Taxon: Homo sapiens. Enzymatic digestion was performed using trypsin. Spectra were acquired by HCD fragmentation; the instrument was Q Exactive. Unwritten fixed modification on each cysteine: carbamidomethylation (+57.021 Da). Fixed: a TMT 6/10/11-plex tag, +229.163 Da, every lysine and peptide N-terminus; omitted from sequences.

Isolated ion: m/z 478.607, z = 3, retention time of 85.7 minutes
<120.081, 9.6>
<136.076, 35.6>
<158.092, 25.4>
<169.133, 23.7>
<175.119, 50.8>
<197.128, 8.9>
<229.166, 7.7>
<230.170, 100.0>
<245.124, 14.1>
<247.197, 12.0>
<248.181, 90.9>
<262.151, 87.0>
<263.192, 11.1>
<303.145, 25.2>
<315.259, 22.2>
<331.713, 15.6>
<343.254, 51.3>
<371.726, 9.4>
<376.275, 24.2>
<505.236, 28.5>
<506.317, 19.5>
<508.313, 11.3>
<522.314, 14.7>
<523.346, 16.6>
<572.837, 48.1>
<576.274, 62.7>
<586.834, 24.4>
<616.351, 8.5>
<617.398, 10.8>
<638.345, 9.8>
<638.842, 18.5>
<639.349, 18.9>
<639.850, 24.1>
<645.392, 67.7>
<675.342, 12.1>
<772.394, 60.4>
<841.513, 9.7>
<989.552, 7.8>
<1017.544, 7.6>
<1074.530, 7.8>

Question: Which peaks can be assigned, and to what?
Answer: 175.119 y1 +R; 262.151 y2 +S; 505.236 y5 +GGE; 576.274 y6 +A; 675.342 y7 +V; 772.394 y8 +P; 343.254 b1 +I; 506.317 b2 +Y; 331.713 b3 2+ +R; 522.314 b8 2+; 586.834 b9 2+ +E; 158.092 y1-NH3; 245.124 y2-NH3; 1074.530 y10-NH3; 645.392 b3-NH3; 371.726 b4-NH3 2+; 841.513 b5-NH3; 315.259 a1; 169.133 PV-CO internal; 197.128 PV internal; 136.076 immonium Y; 230.170 cleaved tag

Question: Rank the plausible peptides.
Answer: IYRPVAGGESR [high]

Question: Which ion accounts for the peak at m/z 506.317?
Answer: The peak at m/z 506.317 is the ion b2, which here means the first 2 residues (IY), charge 1+.

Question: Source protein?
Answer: Collagen alpha-1(XII) chain (COL12A1, Q99715), residues 756 to 766.

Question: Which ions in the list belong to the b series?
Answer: b1, b2, b3, b8 and b9.

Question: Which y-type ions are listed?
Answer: y1, y2, y5, y6, y7 and y8.